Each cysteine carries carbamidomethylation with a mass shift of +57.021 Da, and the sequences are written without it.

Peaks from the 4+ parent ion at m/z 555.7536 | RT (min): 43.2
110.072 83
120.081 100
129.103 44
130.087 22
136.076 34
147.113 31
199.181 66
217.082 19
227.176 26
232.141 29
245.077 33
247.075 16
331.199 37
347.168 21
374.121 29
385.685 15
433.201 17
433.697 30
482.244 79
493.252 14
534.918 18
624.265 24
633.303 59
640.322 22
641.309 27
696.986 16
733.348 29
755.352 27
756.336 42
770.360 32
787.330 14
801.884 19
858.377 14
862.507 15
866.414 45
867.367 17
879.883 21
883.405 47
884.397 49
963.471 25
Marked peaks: [(147.113, "y1 +K"), (331.199, "y3 +PS"), (633.303, "y6 +GMN"), (770.360, "y7 +H"), (385.685, "y7(2+)"), (733.348, "y13(2+)"), (801.884, "y14(2+) +H"), (534.918, "y14(3+)"), (696.986, "y18(3+)"), (247.075, "b2 +MD"), (129.103, "y1-H2O"), (130.087, "y1-NH3"), (217.082, "DE-CO internal"), (245.077, "DE internal"), (374.121, "DEE internal"), (110.072, "immonium H"), (120.081, "immonium F"), (136.076, "immonium Y")]
Match: MDEELHYASLNFHGMNPSK (confidence 0.90)
PTMs: none | Matched intensity: 49% | Protein match: Myeloid cell surface antigen CD33 (CD33, P20138) | Protein positions: 334-352 | Species: Homo sapiens

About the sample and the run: The sample is from Homo sapiens. Fragmented using HCD.